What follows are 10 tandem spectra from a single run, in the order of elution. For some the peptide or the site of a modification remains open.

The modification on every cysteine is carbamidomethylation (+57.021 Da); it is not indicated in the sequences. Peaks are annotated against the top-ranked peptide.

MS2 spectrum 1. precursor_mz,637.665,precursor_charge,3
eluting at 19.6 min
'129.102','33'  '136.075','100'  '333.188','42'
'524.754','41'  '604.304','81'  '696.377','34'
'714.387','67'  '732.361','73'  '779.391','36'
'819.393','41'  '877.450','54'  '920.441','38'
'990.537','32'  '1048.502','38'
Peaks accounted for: {"y3 +ASR": 333.19, "y6 +GVD": 604.30, "y7 +Q": 732.36, "y8 +S": 819.39, "y9 +T": 920.44, "b7": 714.39, "b8 +Y": 877.45, "b9 +L": 990.54, "b7-H2O": 696.38, "imm(Y)": 136.08}
Best hit: RAQAVSTYLTSQGVDASR selected as M+1 (prob. 0.45); or RAQAVSTYLTSQGVDGTR selected as M+1 (prob. 0.45)
More than one sequence is compatible with the scan.

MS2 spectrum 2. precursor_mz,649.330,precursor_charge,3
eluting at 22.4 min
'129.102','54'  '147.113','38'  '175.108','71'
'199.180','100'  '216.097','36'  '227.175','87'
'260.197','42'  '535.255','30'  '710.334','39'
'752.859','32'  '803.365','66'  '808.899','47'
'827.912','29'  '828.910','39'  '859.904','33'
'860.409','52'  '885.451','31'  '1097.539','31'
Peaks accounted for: {"y1 +K": 147.11, "y2 +L": 260.20, "y4 +CD": 535.26, "y11 2+": 710.33, "y13 2+ +GE": 803.37, "y14 2+ +I": 859.90, "b2 +LL": 227.18, "y1-H2O": 129.10, "y14-CH4SO 2+": 827.91, "a2": 199.18, "y14 2+ isotope": 860.41}
Best hit: LLIGEHTKEM[Oxidation]LECDLK selected as M+1 (prob. 0.90)
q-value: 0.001
Residues the ladder does not order: G4-E5, H6-E12, C13-D14

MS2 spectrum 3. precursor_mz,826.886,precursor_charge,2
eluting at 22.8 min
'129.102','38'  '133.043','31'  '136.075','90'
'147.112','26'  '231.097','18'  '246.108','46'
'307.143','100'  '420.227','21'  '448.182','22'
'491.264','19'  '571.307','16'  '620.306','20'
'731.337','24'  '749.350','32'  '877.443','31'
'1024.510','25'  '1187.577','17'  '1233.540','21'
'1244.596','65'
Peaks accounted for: {"y1 +K": 147.11, "y2 +C": 307.14, "y3 +L": 420.23, "y4 +A": 491.26, "y5 +E": 620.31, "y6 +E": 749.35, "y7 +K": 877.44, "y8 +F": 1024.51, "y9 +Y": 1187.58, "y10 +G": 1244.60, "b3 +SGT": 246.11, "b11": 1233.54, "y1-H2O": 129.10, "y6-H2O": 731.34, "b5-H2O": 448.18, "imm(C(cam))": 133.04, "imm(Y)": 136.08}
Best hit: SGTYGYFKEEALCK (prob. 0.99)
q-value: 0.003
Residues the ladder does not order: S1-T3

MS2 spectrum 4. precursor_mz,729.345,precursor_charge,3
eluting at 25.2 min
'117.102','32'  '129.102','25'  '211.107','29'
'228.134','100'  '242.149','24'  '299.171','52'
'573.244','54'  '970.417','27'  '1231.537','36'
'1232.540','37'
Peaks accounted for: {"y4": 573.24, "y10": 1231.54, "b2 +VQ": 228.13, "b3 +A": 299.17, "y1-H2O": 129.10, "b2-NH3": 211.11, "internal LQ": 242.15, "y10 isotope": 1232.54}
Best hit: VQALQEDAVGACAWIHECK selected as M+1 (prob. 0.40); or VQALQEDVAGACAWIHECK selected as M+1 (prob. 0.20)
More than one sequence is compatible with the scan.

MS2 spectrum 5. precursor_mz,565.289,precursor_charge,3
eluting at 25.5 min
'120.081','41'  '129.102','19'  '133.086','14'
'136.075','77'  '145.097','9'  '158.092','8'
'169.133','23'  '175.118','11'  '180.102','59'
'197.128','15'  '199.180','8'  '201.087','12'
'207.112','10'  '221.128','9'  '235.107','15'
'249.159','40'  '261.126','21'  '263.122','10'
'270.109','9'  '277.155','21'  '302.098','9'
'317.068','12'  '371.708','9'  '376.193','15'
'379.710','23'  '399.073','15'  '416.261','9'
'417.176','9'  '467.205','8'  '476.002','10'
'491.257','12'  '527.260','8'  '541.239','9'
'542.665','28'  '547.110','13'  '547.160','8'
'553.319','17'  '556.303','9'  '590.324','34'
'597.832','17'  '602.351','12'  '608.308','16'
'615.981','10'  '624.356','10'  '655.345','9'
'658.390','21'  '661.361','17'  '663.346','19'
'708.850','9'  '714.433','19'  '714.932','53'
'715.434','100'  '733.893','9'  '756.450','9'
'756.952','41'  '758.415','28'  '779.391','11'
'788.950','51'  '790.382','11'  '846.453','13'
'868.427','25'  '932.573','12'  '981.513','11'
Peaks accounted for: {"y1 +R": 175.12, "y3 +LQ": 416.26, "y4 +H": 553.32, "y5 +A": 624.36, "y7 +DE": 868.43, "y8 +I": 981.51, "y8 2+": 491.26, "y10 2+ +SF": 608.31, "b2 +IY": 277.16, "y1-NH3": 158.09, "a2": 249.16, "imm(F)": 120.08, "imm(Y)": 136.08}
Best hit: IYAESFIDEAHLQR selected as M+2 (prob. 0.85)
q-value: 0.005
Residues the ladder does not order: I1-Y2, A3-E4, S5-F6, D8-E9, L12-Q13

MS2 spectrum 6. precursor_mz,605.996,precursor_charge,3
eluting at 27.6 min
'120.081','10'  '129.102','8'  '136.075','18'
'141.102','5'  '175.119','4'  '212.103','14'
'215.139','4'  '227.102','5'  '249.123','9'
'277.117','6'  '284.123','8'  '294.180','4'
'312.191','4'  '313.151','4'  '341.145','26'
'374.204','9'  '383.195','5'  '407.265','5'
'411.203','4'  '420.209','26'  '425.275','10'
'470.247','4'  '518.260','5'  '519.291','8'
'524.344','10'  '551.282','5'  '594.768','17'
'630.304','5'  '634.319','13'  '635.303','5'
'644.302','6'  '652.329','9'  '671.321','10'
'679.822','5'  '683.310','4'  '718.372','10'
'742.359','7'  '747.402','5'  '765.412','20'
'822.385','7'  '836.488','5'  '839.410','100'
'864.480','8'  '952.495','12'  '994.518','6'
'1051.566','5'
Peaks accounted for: {"y1 +R": 175.12, "y4 +HGT": 470.25, "y6 +SN": 671.32, "y7 +A": 742.36, "y8 +P": 839.41, "y8 2+": 420.21, "y9 +I": 952.50, "y10 +V": 1051.57, "b2 +PN": 212.10, "b3 +E": 341.15, "b5 +PI": 551.28, "b6 +T": 652.33, "b7 +L": 765.41, "b8 +V": 864.48, "y8-NH3": 822.39, "y8-H2O 2+": 411.20, "b6-H2O": 634.32, "b6-NH3": 635.30, "b7-H2O": 747.40, "a3": 313.15, "a8": 836.49, "internal IT": 215.14, "internal EP": 227.10, "internal PIT-H2O": 294.18, "internal PIT": 312.19, "internal PITL": 425.28, "internal PITLV": 524.34}
Best hit: PNEPITLVIPASNHGTR (prob. 0.99)
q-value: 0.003
Residues the ladder does not order: P1-N2, P4-I5, S12-N13, H14-T16

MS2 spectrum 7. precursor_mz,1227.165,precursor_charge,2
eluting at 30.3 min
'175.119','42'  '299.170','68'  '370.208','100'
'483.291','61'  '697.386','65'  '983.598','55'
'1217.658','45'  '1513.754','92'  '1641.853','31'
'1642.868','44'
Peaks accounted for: {"y1 +R": 175.12, "y9": 983.60, "y14": 1513.75, "y15 +K": 1641.85, "b3 +ALN": 299.17, "b4 +A": 370.21, "b5 +I": 483.29, "b7 +VD": 697.39, "y15 isotope": 1642.87}
Best hit: ALNAIVDLKGDNEDQNVGIALLR selected as M+2 (prob. 0.90)
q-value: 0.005
Residues the ladder does not order: A1-N3, V6-D7, G10-D14, Q15-L22

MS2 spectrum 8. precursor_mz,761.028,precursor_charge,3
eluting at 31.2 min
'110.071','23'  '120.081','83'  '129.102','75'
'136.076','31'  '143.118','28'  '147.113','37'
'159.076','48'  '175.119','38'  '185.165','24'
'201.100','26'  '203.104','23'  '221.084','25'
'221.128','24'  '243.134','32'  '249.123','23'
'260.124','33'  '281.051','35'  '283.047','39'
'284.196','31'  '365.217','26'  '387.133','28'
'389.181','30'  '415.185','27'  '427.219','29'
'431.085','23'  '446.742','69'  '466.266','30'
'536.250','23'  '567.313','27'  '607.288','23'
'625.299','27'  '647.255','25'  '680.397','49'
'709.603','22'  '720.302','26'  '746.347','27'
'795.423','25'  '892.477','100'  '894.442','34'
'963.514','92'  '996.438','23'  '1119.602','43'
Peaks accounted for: {"y1 +K": 147.11, "y3 +FA": 365.22, "y4 +T": 466.27, "y5 +T": 567.31, "y6 +L": 680.40, "y7 +D": 795.42, "y8 +P": 892.48, "y8 2+": 446.74, "y9 +A": 963.51, "y11 +GV": 1119.60, "b2 +TG": 159.08, "b3 +T": 260.12, "b6 +FFA": 625.30, "y1-H2O": 129.10, "b4-H2O": 389.18, "b5-H2O": 536.25, "b6-H2O": 607.29, "internal TT": 203.10, "internal TF-CO": 221.13, "internal TF": 249.12, "internal PDLT": 427.22, "imm(F)": 120.08}
Best hit: TGTFFAMEQM[Oxidation]GVAPDLTTFAK selected as M+2 (prob. 0.65); or TGTFFAM[Oxidation]EQMGVAPDLTTFAK selected as M+2 (prob. 0.25)
Localization is not certain.

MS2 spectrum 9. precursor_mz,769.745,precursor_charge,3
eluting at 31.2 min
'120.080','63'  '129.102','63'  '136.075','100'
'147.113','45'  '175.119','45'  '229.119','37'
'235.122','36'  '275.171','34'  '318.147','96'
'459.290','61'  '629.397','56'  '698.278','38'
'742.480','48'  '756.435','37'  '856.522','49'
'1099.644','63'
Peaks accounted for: {"y1 +K": 147.11, "y2 +Q": 275.17, "y4 +LA": 459.29, "y6 +GI": 629.40, "y7 +L": 742.48, "y8 +N": 856.52, "y11 +SGV": 1099.64, "b3 +GLM[Oxidation]": 318.15, "y1-H2O": 129.10, "imm(F)": 120.08}
Best hit: GLM[Oxidation]VSFGNASGAVSGVNLGILAQK selected as M+1 (prob. 0.90)
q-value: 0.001
Residues the ladder does not order: G1-M3, V4-V13, S14-V16, G19-I20, L21-A22

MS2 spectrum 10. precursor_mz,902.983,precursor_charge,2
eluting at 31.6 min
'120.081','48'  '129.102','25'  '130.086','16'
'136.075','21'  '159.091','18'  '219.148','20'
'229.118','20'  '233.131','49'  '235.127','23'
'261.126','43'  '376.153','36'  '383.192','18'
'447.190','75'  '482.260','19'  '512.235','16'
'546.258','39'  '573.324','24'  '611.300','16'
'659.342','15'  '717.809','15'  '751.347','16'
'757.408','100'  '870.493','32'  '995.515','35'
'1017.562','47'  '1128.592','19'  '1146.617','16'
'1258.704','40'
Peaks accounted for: {"y9": 1017.56, "y11 +LQ": 1258.70, "b2 +M[Oxidation]L": 261.13, "b4 +GE": 447.19, "b5 +V": 546.26, "b6 +L": 659.34, "y10-NH3": 1128.59, "b4-CH4SO": 383.19, "b5-CH4SO": 482.26, "a2": 233.13, "internal EV": 229.12, "imm(Y)": 136.08}
Best hit: M[Oxidation]LGEVLQRYAGQVPAR selected as M+1 (prob. 0.70)

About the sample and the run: Metaproteomic analysis of biological traces recovered from historical garments to identify proteins from humans, microbes and other organisms. Thirteen textile samples were analysed. Recorded for this sample: material: biological traces on historical clothing; extract: SDS-PAGE single band, trypsin digest. The proteins were cleaved with trypsin. Analysis was carried out on Orbitrap Astral.